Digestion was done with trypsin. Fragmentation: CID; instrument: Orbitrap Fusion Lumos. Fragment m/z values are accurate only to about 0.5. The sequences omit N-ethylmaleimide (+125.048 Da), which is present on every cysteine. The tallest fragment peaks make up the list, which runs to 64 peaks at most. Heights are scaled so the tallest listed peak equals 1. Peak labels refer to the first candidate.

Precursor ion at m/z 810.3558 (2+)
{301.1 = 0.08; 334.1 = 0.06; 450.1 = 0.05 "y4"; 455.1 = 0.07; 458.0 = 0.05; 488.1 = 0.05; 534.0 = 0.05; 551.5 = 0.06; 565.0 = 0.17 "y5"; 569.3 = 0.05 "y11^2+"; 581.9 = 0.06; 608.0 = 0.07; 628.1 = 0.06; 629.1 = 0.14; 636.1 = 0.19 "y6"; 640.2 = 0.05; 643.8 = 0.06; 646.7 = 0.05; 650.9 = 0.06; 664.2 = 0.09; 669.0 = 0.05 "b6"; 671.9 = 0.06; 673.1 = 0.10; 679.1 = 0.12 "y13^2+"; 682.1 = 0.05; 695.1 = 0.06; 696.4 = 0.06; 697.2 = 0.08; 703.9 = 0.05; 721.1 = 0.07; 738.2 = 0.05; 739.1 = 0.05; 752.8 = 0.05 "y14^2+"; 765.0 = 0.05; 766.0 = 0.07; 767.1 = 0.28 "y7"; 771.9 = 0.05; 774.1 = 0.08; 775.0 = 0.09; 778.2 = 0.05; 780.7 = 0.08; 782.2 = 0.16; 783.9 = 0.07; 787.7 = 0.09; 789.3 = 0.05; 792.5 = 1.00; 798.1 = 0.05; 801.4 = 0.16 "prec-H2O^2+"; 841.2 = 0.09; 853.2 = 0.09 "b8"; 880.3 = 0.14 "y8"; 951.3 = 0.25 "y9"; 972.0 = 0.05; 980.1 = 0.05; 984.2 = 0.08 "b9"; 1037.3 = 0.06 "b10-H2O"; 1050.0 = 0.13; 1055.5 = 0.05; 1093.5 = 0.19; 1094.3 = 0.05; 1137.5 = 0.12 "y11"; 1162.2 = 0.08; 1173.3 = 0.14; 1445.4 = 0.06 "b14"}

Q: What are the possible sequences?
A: DM(ox)GYSVALMADSTSR 99%

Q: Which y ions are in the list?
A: y4, y5, y6, y7, y8, y9, y11, y13 and y14.

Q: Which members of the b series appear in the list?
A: b6, b8, b9 and b14.

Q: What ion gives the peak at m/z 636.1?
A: The peak at m/z 636.1 is the ion y6, which here means the last 6 residues (ADSTSR), charge 1+.